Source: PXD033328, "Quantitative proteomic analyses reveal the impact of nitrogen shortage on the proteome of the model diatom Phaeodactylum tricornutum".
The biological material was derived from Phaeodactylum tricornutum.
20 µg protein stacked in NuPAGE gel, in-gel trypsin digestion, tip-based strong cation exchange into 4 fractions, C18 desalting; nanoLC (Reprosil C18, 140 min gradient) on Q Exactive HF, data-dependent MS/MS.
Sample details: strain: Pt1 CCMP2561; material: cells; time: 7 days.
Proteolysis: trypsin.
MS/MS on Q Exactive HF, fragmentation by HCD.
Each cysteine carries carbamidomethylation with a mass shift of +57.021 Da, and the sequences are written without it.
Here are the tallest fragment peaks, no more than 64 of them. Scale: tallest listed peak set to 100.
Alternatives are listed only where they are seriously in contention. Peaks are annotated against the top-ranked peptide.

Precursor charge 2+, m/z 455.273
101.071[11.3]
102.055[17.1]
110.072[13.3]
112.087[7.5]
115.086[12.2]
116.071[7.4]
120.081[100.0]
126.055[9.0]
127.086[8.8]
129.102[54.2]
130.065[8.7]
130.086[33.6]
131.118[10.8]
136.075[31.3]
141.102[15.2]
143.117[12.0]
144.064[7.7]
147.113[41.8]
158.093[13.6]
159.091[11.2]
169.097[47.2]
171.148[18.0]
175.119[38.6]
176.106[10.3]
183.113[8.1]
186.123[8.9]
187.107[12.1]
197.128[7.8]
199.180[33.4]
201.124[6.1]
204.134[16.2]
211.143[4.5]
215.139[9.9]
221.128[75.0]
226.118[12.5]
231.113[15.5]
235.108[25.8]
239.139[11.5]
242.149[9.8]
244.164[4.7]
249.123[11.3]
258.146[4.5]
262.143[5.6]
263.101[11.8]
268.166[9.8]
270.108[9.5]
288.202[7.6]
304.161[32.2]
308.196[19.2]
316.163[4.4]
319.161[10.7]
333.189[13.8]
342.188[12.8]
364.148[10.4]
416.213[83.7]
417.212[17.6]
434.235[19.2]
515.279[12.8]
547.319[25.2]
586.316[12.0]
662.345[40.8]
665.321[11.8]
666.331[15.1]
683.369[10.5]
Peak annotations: 129.102 [y1-H2O+], 130.086 [y1-NH3+], 147.113 [y1+], 199.180 [a2+], 258.146 [y5++], 262.143 [y2+], 268.166 [int(PAV)], 270.108 [int(PGD)], 319.161 [y3+], 333.189 [y7-H2O++], 342.188 [y7++], 416.213 [y4+], 515.279 [y5+], 586.316 [y6+], 683.369 [y7+]
Peptide matches:
  LIPAVPGDK (near certain)
Modified residues: none
Molecular formula: C42H72N10O12
Intensity explained: 29%
Cleavages seen: 7 of 8
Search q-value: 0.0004
Protein: Shikimate dehydrogenase (NADP(+)) (PHATRDRAFT_45535, B7FY07)
Residues: 236-244
Neutral mass: 908.531 Da